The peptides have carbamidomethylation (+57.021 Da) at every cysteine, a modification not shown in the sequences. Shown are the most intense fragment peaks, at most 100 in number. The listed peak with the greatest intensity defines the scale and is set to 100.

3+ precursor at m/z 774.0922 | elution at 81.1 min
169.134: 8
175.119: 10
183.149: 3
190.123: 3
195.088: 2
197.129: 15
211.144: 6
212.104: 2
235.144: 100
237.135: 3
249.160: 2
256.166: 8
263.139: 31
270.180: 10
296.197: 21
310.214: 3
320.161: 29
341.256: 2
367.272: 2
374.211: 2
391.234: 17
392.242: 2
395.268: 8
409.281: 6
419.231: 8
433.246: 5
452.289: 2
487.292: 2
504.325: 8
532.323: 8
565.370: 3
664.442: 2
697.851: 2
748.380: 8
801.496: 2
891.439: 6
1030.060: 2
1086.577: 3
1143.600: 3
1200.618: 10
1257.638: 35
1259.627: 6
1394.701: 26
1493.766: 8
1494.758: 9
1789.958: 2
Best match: YVGVLPVVVHGGGPQISNMLQR
Certainty: confident, 99%
Other possibilities: n/a
Monoisotopic mass: 2319.2522 Da
Explained intensity: 88%
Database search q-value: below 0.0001
Observed mass: 2319.255 Da
Matched peaks: 175.119 y1; 748.380 y6; 1086.577 y9; 1143.600 y10; 1200.618 y11; 1257.638 y12; 1394.701 y13; 697.851 y13 2+; 1493.766 y14; 263.139 b2; 320.161 b3; 419.231 b4; 235.144 a2; 391.234 a4; 169.134 int PV-CO; 183.149 int LP-CO; 195.088 int HG; 197.129 int PV; 211.144 int LP; 212.104 int GGP; 237.135 int VH; 256.166 int VGV; 270.180 int GVL; 296.197 int PVV; 310.214 int VLP; 395.268 int PVVV; 409.281 int VLPV; 532.323 int PVVVH; 1494.758 y14 isotope

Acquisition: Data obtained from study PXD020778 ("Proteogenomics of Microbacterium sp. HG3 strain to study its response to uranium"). The biological source of the sample is Microbacterium sp. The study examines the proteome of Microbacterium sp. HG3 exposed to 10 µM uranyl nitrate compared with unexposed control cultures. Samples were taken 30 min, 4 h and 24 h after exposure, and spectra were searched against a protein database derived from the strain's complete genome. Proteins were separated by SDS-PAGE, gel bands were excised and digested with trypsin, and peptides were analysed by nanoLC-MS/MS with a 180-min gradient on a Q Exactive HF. Experimental condition: strain: HG3. The sample was digested using trypsin. Instrument used: Q Exactive HF.